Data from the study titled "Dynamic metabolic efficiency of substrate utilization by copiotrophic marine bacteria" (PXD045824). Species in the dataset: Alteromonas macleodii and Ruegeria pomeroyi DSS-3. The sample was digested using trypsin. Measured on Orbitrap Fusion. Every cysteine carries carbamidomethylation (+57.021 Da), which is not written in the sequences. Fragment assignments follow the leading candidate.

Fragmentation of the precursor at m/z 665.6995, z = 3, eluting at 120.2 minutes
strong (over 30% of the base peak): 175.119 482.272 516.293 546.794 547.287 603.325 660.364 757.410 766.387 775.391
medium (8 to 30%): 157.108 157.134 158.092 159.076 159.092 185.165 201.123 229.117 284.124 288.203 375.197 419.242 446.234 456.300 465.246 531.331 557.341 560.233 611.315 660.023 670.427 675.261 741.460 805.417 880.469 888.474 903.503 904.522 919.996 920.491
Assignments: 175.119 [y1], 531.331 [y5], 903.503 [y8], 757.410 [y13²⁺], 919.996 [y16²⁺], 482.272 [b4], 546.794 [b9²⁺], 157.108 [y1-H2O], 158.092 [y1-NH3], 465.246 [b4-NH3], 660.023 [p-NH3³⁺], 611.315 [internal PERID], 920.491 [y16²⁺ isotope]
Candidate sequences: {"RPIDPERIDQMISGIVR": "probable, 90%"}
Mods: none | Elemental formula: C85H147N27O26S | Calculated monoisotopic mass: 1994.0731 Da | Intensity explained: 42% | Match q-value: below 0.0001 | Measured neutral mass: 1994.077 Da | Order not shown by the fragments: P2-D4, P5-D9, Q10-I12, S13-V16
Probably mixed in: TGAPGEFEDAMLDITAAER, 3+, precursor 665.31. Ions: 159.076 [b2], 375.197 [y3], 446.234 [y4], 547.287 [y5], 660.364 [y6], 775.391 [y7], 888.474 [y8]